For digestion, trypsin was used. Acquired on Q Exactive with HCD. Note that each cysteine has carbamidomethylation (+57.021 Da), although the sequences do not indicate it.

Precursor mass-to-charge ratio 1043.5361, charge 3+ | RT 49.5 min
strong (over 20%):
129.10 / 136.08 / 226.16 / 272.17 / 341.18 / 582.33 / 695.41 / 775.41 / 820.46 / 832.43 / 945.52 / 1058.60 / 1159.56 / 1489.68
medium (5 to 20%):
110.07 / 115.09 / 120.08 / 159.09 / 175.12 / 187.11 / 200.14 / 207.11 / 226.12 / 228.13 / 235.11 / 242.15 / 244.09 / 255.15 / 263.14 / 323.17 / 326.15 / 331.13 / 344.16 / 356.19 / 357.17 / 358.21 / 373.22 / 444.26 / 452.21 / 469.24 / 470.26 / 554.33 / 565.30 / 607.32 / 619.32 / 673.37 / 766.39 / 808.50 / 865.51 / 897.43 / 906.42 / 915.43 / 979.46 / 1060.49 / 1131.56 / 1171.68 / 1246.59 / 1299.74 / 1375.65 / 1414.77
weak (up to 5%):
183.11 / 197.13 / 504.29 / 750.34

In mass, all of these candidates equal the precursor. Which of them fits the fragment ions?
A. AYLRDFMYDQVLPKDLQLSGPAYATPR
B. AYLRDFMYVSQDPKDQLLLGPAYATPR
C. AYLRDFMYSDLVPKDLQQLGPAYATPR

Final answer: B, AYLRDFMYVSQDPKDQLLLGPAYATPR. b and y ions matched to peaks: 13 for A, 24 for B and 15 for C.

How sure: 99%
Fragment assignments: 175.12 [y1], 272.17 [y2], 373.22 [y3], 444.26 [y4], 607.32 [y5], 775.41 [y7], 832.43 [y8], 945.52 [y9], 1058.60 [y10], 1171.68 [y11], 1299.74 [y12], 1414.77 [y13], 820.46 [y15^2], 235.11 [b2], 504.29 [b4], 619.32 [b5], 766.39 [b6], 897.43 [b7], 1060.49 [b8], 1159.56 [b9], 1246.59 [b10], 1489.68 [b12], 915.43 [b15^2], 979.46 [b16^2], 255.15 [y2-17], 356.19 [y3-17], 906.42 [b15-18^2], 207.11 [a2], 1131.56 [a9], 187.11 [internal-VS], 226.12 [internal-GPA], 226.16 [internal-PK], 242.15 [internal-QL], 244.09 [internal-QD], 263.14 [internal-YV], 331.13 [internal-SQD], 341.18 [internal-DPK], 357.17 [internal-DQL], 469.24 [internal-QDPK], 470.26 [internal-DQLL], 582.33 [internal-PKDQL], 695.41 [internal-PKDQLL], 120.08 [imm F], 136.08 [imm Y]